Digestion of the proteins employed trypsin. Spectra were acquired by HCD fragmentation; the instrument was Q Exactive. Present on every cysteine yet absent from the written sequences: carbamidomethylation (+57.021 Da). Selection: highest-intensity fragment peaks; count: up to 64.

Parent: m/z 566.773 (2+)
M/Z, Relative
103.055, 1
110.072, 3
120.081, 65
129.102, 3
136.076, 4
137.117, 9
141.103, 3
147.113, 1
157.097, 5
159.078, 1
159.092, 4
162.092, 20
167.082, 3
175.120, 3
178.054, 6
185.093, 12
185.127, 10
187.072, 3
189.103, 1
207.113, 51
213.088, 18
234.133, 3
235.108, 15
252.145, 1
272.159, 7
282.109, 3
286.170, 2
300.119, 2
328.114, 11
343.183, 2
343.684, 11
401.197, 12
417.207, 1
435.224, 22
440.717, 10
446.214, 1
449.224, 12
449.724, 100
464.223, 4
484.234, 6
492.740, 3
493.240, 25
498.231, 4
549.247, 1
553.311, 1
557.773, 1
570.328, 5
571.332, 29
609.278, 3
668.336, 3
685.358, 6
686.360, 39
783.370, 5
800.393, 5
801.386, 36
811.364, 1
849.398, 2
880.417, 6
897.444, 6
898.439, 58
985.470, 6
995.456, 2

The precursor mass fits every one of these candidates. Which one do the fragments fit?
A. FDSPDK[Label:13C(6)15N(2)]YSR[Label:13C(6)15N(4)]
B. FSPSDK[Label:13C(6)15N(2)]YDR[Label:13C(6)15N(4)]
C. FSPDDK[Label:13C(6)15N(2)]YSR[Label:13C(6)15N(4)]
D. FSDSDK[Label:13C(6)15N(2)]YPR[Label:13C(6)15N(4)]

The answer is C, FSPDDK[Label:13C(6)15N(2)]YSR[Label:13C(6)15N(4)]. Matched b and y fragment ions: 9 for A, 9 for B, 14 for C and 6 for D.

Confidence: secure, 99%
Interpreted peaks:
185.127 → y1
272.159 → y2
435.224 → y3
571.332 → y4
286.170 → y4^2
686.360 → y5
343.684 → y5^2
801.386 → y6
401.197 → y6^2
898.439 → y7
449.724 → y7^2
985.470 → y8
493.240 → y8^2
235.108 → b2
783.370 → y6-H2O
440.717 → y7-H2O^2
484.234 → y8-H2O^2
207.113 → a2
557.773 → precursor-H2O^2
157.097 → int SP-CO
167.082 → int SP-H2O
185.093 → int SP
213.088 → int PD
252.145 → int DK[Label:13C(6)15N(2)]
282.109 → int SPD-H2O
300.119 → int SPD
328.114 → int PDD
464.223 → int PDDK[Label:13C(6)15N(2)]
120.081 → F immonium
136.076 → Y immonium